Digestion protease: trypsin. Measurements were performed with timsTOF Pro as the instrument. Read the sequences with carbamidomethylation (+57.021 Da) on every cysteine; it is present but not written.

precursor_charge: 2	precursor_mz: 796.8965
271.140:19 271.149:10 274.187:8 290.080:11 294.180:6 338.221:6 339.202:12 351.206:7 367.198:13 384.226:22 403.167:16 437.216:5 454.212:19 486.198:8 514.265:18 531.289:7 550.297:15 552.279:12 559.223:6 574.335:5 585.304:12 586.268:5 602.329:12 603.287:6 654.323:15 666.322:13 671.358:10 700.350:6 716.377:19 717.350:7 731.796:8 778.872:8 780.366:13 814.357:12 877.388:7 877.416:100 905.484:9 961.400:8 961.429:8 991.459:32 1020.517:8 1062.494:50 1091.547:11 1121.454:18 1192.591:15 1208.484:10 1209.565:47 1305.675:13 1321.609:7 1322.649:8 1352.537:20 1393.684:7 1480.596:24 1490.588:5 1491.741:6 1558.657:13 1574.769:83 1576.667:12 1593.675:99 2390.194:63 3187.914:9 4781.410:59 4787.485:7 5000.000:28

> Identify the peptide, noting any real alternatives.
QAAIFANPNGGYDVR [0.99]

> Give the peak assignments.
b3 271.140, y2 274.187, b4-17 367.198, b4 384.226, b5-17 514.265, b5 531.289, y4 552.279, a6 574.335, b6-17 585.304, b6 602.329, y6 666.322, b7 716.377, y7 780.366, y8 877.416, y9 991.459, y10 1062.494, y11 1209.565, y12 1322.649, y13 1393.684
Looks chimeric with: CEITADNQLAQGFK (2+), giving b2 290.080, y2 294.180, b3 403.167, y5 550.297, y8 905.484, y9 1020.517, y10 1091.547, y11 1192.591, y12 1305.675